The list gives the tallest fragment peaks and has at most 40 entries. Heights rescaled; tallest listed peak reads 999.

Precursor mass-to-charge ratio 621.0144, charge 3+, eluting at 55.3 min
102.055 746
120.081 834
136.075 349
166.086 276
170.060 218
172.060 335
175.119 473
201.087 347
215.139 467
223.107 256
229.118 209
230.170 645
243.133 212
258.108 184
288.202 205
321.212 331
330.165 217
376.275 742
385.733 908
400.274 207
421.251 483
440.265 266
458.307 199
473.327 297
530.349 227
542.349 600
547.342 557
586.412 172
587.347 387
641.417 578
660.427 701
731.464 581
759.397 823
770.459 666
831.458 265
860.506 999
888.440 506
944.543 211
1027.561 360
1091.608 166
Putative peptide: (+229.16)-AVFLAELEGDEAVLR
Certainty: 99%
Mods: a TMT 6/10/11-plex tag on the N-terminus
Formula: C81[13C]4H138N19[15N]O26
Theoretical neutral mass: 1860.0196 Da
Mass error: +1.0 ppm
Matched intensity: 46%
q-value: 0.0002
Neutral mass: 1860.021 Da
Fragment ions: imm(E) (102.055), imm(F) (120.081), y1 (175.119), tag ion (230.170), y2 (288.202), b2 (400.274), y4 (458.307), b3 (547.342), y5 (587.347), b4 (660.427), b5 (731.464), y7 (759.397), b6 (860.506), y8 (888.440)

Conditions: Taxonomy: Oceanidesulfovibrio marinus. Conditions of this sample: run type: fraction series; strain: CS1; material: cells. Digestion was done with trypsin. Run on Q Exactive Plus, fragmented with HCD.